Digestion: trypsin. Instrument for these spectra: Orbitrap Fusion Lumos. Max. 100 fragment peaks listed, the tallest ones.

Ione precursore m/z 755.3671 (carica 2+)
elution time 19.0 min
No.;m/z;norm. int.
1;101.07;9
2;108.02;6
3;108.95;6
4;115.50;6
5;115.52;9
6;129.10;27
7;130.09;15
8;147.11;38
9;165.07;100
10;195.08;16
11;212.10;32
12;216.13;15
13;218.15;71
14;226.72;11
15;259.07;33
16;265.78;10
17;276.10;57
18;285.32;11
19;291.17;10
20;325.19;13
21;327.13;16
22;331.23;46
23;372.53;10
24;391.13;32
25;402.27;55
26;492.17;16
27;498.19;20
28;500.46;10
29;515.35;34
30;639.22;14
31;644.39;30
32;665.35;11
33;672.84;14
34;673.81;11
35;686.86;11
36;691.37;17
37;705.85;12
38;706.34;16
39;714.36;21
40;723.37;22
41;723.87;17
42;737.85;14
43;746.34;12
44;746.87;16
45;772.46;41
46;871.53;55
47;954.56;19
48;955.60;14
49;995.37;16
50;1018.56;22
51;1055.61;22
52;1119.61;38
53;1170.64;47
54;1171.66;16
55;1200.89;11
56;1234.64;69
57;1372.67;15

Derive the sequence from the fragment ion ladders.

Converting the precursor at m/z 755.3671 (2+) to neutral mass gives 1508.720 Da.

Stepping through the y ions from the C-terminus, beginning from water plus a proton (19.018):
y1 147.11: +128.09 = K
y2 218.15: +71.04 = A
y3 331.23: +113.08 = L/I
y4 402.27: +71.04 = A
y5 515.35: +113.08 = L/I
y6 644.39: +129.04 = E
y7 772.46: +128.07 = Q
y8 871.53: +99.07 = V
y9 1018.56: +147.03 = M(+15.99)
y10 1119.61: +101.05 = T
y11 1234.64: +115.03 = D
From the end of the y ladder to the whole peptide (MH+): 275.09 = a gap, perhaps M(+15.99) + Q

From a start of one proton (1.007), the b ions read from the N-terminal end:
b2 276.10: +275.09 = a gap, perhaps M(+15.99) + Q
b3 391.13: +115.03 = D
b4 492.17: +101.04 = T
b5 639.22: +147.05 = M(+15.99)

What the steps support is [gap 275.09]DTM(ox)VQELALAK; they leave the rest open. L stands for leucine or isoleucine, which have the same mass.

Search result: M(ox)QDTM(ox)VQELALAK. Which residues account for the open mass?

275.09: M(ox)Q, 275.094 by calculation
Whole peptide: calculated 1508.721 Da, measured 1508.720.

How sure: 99%
Peak annotations: imm. Q 101.07; y(1)-H2O 129.10; y(1)-NH3 130.09; y(1) 147.11; b(2)-CH4SO 212.10; y(2) 218.15; b(2)-NH3 259.07; b(2) 276.10; y(3) 331.23; b(3) 391.13; y(4) 402.27; b(4) 492.17; y(5) 515.35; b(5) 639.22; y(6) 644.39; y(12)-H2O++ 672.84; p-CH4SO++ 723.37; y(7) 772.46; y(8) 871.53; y(9)-CH4SO 954.56; b(8) 995.37; y(9) 1018.56; y(10)-CH4SO 1055.61; y(10) 1119.61; y(11)-CH4SO 1170.64; y(11) 1234.64